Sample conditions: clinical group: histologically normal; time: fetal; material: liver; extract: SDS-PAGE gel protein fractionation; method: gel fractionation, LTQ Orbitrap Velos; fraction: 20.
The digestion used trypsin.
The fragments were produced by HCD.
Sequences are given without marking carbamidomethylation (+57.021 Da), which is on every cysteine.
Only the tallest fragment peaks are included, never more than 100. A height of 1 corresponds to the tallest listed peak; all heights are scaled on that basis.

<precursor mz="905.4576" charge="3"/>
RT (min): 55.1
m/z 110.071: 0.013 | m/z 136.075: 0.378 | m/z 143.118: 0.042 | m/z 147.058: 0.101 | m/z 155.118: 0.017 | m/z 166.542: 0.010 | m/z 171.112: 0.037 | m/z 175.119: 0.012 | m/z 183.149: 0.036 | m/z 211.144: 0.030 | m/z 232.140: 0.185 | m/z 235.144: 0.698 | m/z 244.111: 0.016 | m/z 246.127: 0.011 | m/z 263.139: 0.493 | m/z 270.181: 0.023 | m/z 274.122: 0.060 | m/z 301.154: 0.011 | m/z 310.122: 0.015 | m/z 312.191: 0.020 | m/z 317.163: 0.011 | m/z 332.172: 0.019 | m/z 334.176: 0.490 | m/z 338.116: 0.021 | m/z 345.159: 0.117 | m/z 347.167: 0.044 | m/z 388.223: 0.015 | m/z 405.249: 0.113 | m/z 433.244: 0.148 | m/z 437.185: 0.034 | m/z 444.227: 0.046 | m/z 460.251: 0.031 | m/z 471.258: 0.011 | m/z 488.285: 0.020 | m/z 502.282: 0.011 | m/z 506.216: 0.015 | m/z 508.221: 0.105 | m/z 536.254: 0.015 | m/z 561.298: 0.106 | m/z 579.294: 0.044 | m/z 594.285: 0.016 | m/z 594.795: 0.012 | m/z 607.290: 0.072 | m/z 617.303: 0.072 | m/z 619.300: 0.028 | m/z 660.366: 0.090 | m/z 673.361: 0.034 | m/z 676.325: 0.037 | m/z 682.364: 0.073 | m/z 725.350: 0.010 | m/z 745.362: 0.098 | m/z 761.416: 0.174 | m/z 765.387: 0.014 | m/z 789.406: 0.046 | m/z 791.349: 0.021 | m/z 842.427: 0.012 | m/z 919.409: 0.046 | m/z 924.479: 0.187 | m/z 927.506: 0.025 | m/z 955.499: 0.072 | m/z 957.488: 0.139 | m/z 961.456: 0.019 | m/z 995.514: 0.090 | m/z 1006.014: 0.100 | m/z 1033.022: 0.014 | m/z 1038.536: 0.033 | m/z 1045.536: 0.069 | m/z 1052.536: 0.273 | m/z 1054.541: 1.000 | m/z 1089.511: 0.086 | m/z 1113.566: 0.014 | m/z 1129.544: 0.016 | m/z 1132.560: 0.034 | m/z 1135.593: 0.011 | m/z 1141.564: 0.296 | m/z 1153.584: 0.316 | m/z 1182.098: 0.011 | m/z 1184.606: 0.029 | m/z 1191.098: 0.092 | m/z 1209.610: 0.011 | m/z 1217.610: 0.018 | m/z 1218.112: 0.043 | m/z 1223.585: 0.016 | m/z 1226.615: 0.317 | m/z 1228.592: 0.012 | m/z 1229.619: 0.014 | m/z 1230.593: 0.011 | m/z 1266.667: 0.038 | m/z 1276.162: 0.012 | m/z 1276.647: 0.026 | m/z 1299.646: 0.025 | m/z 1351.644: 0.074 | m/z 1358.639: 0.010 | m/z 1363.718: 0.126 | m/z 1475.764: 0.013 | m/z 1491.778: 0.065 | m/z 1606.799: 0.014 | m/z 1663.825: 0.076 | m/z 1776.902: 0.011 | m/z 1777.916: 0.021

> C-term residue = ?
R = arginine.

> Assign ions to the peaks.
Imm-H = 110.071 | Imm-Y = 136.075 | int(VA-28) = 143.118 | int(VA) = 171.112 | y1 = 175.119 | int(PL-28) = 183.149 | int(PL) = 211.144 | y2 = 232.140 | int(VAV) = 270.181 | int(PLT) = 312.191 | int(PPH) = 332.172 | y3 = 347.167 | y4 = 460.251 | y5 = 561.298 | a5 = 579.294 | b5 = 607.290 | int(PPHIGD) = 617.303 | y6 = 660.366 | y13-18(2+) = 673.361 | b12(2+) = 676.325 | y13(2+) = 682.364 | y7 = 761.416 | y8 = 924.479 | y18(2+) = 957.488 | y9 = 995.514 | y19(2+) = 1006.014 | y20-18(2+) = 1045.536 | y10 = 1052.536 | y20(2+) = 1054.541 | y11 = 1153.584 | b22(2+) = 1184.606 | b11 = 1223.585 | y12 = 1266.667 | b12 = 1351.644 | y13 = 1363.718 | y14 = 1491.778 | y15 = 1606.799 | y16 = 1663.825 | y17 = 1776.902 | y17+i = 1777.916

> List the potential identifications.
(carb)-YVAVMPPHIGDQPLTGAYTVTLDGR
Estimated probability: 0.98

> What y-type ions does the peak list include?
y1, y2, y3, y4, y5, y6, y7, y8, y9, y10, y11, y12, y13, y14, y15, y16, y17, y18, y19 and y20.

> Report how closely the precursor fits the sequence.
Since the calculated m/z is 905.4584, the error works out to -0.9 ppm.